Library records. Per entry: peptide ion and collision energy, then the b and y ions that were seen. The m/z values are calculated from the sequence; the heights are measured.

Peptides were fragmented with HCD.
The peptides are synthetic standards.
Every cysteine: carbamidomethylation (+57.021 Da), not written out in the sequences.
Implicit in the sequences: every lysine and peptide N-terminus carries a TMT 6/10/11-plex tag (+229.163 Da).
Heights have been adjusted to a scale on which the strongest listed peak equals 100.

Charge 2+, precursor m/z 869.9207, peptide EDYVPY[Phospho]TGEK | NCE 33
359.213 <15.0> b1
376.276 <25.0> y1
474.240 <68.0> b2
502.239 <4.0> y6++
505.318 <6.0> y2
551.773 <2.0> y7++
562.340 <11.0> y3
637.303 <63.0> b3
663.387 <11.0> y4
736.371 <100.0> b4
833.424 <2.0> b5
1003.470 <99.0> y6
1076.454 <2.0> b6
1102.538 <14.0> y7
1265.602 <13.0> y8
1363.566 <4.0> b9
1380.629 <5.0> y9

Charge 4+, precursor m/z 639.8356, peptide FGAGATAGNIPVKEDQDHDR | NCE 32
175.119 <5.0> y1
427.205 <8.0> y3
489.918 <16.0> y10+++
505.297 <3.0> b3
527.612 <2.0> y11+++
562.319 <8.0> b4
584.634 <1.0> y13+++
633.356 <14.0> b5
636.312 <4.0> y8++
670.290 <3.0> y5
685.847 <3.0> y9++
734.373 <100.0> y10++
790.915 <4.0> y11++
805.441 <3.0> b7
847.937 <5.0> y12++
862.462 <4.0> b8
876.447 <10.0> y13++
911.966 <4.0> y14++
976.505 <11.0> b9
1089.589 <1.0> b10

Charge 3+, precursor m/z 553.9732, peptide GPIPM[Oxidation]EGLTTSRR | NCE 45
166.114 <1.0> y2++
175.119 <46.0> y1
209.630 <2.0> y3++
260.154 <4.0> y4++
287.192 <49.0> b1
310.677 <3.0> y5++
331.220 <2.0> y2
367.219 <2.0> y6++
384.244 <15.0> b2
395.730 <15.0> y7++
418.252 <4.0> y3
460.251 <5.0> y8++
497.328 <100.0> b3
519.300 <5.0> y4
594.381 <1.0> b4
620.347 <7.0> y5
790.453 <4.0> y7
919.496 <2.0> y8
927.481 <1.0> b7
1040.565 <2.0> b8

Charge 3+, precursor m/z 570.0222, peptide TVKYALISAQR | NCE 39
175.119 <61.0> y1
303.178 <5.0> y2
331.218 <23.0> b1
374.215 <6.0> y3
394.276 <26.0> b3++
430.286 <12.0> b2
461.247 <16.0> y4
475.807 <29.0> b4++
511.326 <88.0> b5++
567.868 <100.0> b6++
574.331 <17.0> y5
624.410 <41.0> b7++
639.890 <14.0> y9++
667.926 <33.0> b8++
687.415 <15.0> y6
689.424 <20.0> y10++
703.445 <6.0> b9++
758.452 <19.0> y7
767.474 <17.0> b10++
787.544 <1.0> b3
921.515 <15.0> y8
950.608 <1.0> b4
1021.645 <2.0> b5
1134.729 <1.0> b6

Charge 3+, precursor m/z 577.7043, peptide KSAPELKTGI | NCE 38
132.102 <5.0> y1
189.123 <3.0> y2
290.171 <3.0> y3
294.218 <16.0> b1++
337.734 <38.0> b2++
373.252 <100.0> b3++
421.779 <5.0> b4++
486.300 <55.0> b5++
493.808 <13.0> y7++
529.326 <10.0> y8++
542.842 <21.0> b6++
587.428 <7.0> b1
647.429 <18.0> y4
674.460 <7.0> b2
721.471 <5.0> b7++
745.497 <13.0> b3
760.513 <18.0> y5
771.995 <1.0> b8++
889.556 <6.0> y6
971.593 <5.0> b5
986.608 <34.0> y7
1057.646 <5.0> y8
1084.677 <4.0> b6
1144.677 <7.0> y9

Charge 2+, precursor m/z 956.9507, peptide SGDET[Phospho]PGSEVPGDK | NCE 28
317.202 <4.0> b1
374.224 <2.0> b2
376.276 <52.0> y1
489.251 <34.0> b3
491.303 <3.0> y2
548.324 <2.0> y3
618.293 <14.0> b4
645.377 <79.0> y4
744.445 <13.0> y5
799.307 <17.0> b5
873.488 <5.0> y6
953.381 <5.0> b7
960.520 <5.0> y7
1017.541 <3.0> y8
1114.594 <100.0> y9
1169.456 <5.0> b9
1268.525 <19.0> b10
1424.651 <4.0> y11
1537.626 <9.0> b13

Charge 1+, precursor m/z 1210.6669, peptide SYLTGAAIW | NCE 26
317.202 <3.0> b1
480.266 <8.0> b2
593.350 <19.0> b3
694.397 <20.0> b4
751.419 <13.0> b5
822.456 <41.0> b6
893.493 <83.0> b7
1006.577 <100.0> b8

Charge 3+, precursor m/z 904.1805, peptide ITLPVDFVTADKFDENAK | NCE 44
343.254 <77.0> b1
376.276 <22.0> y1
444.302 <100.0> b2
447.313 <15.0> y2
557.386 <42.0> b3
561.356 <12.0> y3
654.439 <3.0> b4
655.379 <7.0> y7++
690.398 <18.0> y4
753.507 <3.0> b5
805.425 <8.0> y5
868.534 <21.0> b6
922.004 <2.0> y12++
952.494 <8.0> y6
1015.603 <4.0> b7
1114.671 <1.0> b8
1309.752 <2.0> y7
1424.779 <2.0> y8
1596.863 <1.0> y10

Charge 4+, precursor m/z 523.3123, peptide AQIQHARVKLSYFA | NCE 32
237.123 <18.0> y2
301.207 <2.0> b1
404.237 <2.0> b5++
429.266 <20.0> b2
474.280 <2.0> y10+++
497.649 <4.0> b9+++
535.344 <6.0> b10+++
542.350 <10.0> b3
564.354 <39.0> b11+++
606.869 <2.0> y8++
618.709 <100.0> b12+++
642.387 <9.0> y9++
667.731 <21.0> b13+++
670.409 <4.0> b4
710.917 <15.0> y10++
774.946 <3.0> y11++

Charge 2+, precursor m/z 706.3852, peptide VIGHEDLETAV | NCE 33
189.123 <3.0> y2
290.171 <1.0> y3
329.239 <3.0> b1
383.226 <11.0> b5++
440.740 <100.0> b6++
442.323 <3.0> b2
497.282 <33.0> b7++
499.344 <5.0> b3
561.803 <50.0> b8++
612.327 <20.0> b9++
636.403 <7.0> b4
647.846 <7.0> b10++
765.446 <5.0> b5
880.473 <9.0> b6
993.557 <4.0> b7
1122.599 <4.0> b8

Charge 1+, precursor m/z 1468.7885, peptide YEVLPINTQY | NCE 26
393.234 <3.0> b1
522.276 <9.0> b2
525.230 <1.0> y4
621.345 <28.0> b3
734.429 <100.0> b4
735.367 <24.0> y6
831.481 <5.0> b5
848.451 <8.0> y7
944.565 <24.0> b6
1058.608 <16.0> b7
1076.562 <1.0> y9
1159.656 <12.0> b8
1287.715 <16.0> b9

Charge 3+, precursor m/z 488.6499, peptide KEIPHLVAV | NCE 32
118.086 <2.0> y1
189.123 <4.0> y2
358.739 <4.0> b2++
401.276 <1.0> y4
415.281 <25.0> b3++
463.807 <14.0> b4++
532.337 <100.0> b5++
588.879 <13.0> b6++
638.413 <3.0> b7++
829.555 <2.0> b3

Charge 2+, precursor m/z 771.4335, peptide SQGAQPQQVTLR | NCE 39
175.119 <54.0> y1
288.203 <11.0> y2
317.202 <32.0> b1
389.251 <9.0> y3
445.261 <21.0> b2
488.319 <9.0> y4
502.282 <48.0> b3
573.319 <64.0> b4
616.378 <6.0> y5
701.378 <100.0> b5
744.436 <4.0> y6
841.489 <28.0> y7
926.489 <14.0> b7
969.548 <5.0> y8
1040.585 <4.0> y9
1054.548 <5.0> b8
1097.606 <12.0> y10
1225.665 <6.0> y11